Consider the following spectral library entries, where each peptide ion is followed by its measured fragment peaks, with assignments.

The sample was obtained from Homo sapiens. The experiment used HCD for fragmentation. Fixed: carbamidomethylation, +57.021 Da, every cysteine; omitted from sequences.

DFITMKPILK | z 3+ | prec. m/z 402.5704
84.045 269
84.081 234 immonium K-NH3
86.097 999 immonium L/I
88.040 82 a1
101.071 135
102.055 73
104.053 66 immonium M
120.081 420 immonium F
123.117 65
129.102 342 y1-H2O
130.050 509
130.064 71
130.086 117 y1-NH3
143.081 66
147.076 695
147.113 154 y1
157.097 81
175.086 86
187.144 69 y3++
196.145 75
197.128 108
202.107 72
205.100 75
211.144 69 internal-PI
214.155 85
235.108 598 a2
242.149 79
260.196 99 y2
263.103 92 b2
299.171 71
339.164 86
394.735 206
412.257 85
415.762 143 y7++
470.334 219 y4
507.329 92
525.341 102
565.331 112
598.430 88 y5
729.468 68 y6
Match probability: 99%

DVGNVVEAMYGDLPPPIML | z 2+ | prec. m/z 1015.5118
126.056 30
167.119 26 internal-PP-CO
183.150 53 internal-LP-CO
187.109 26 a2
195.114 48 internal-PP
211.146 62 internal-LP
263.144 116 y2
271.142 38 internal-VGN
308.198 89 internal-LPP
342.185 27 internal-PIM
370.210 54 internal-VGNV
377.257 93
386.170 82 b4
405.252 253 internal-LPPP
439.238 49 internal-PPIM
457.246 30 a5
468.213 42 b5-NH3
473.282 98 y4
485.239 169 b5
536.294 101 internal-PPPIM
567.284 26 b6-NH3
570.337 436 y5
572.335 31
584.309 78 b6
667.389 999 y6
685.322 29
696.333 28 b7-NH3
713.354 39 b7
767.366 46 b8-NH3
780.475 27 y7
784.387 91 b8
816.366 28
879.392 26
898.414 37
915.432 114 b9
1078.483 54
1250.546 90 b12
1252.563 26
1345.614 35 b13-H2O
1363.632 88 b13
Match probability: 99%

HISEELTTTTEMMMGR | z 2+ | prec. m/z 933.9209
129.102 65
136.076 43
138.066 43
159.092 55
171.076 46
175.119 62 y1
178.134 130
201.123 55 internal-IS
223.155 885 a2
242.113 75
251.150 768 b2
260.124 51
290.161 95
338.181 51 b3
449.213 46 b4-H2O
467.224 67 b4
596.266 146 b5
625.263 68 y5
709.352 107 b6
739.308 47
754.316 50
855.352 53 y7
905.444 41
924.916 107 prec-H2O++
931.500 46
956.398 101 y8
998.485 212
1057.442 180 y9
1070.548 51
1158.498 293 y10
1199.522 49
1271.579 162 y11
1400.613 130 y12
1436.734 119
1529.661 104 y13
1598.662 42
1599.692 53
1616.697 999 y14
1729.775 107 y15
1730.785 129 y15 13C
Match probability: 99%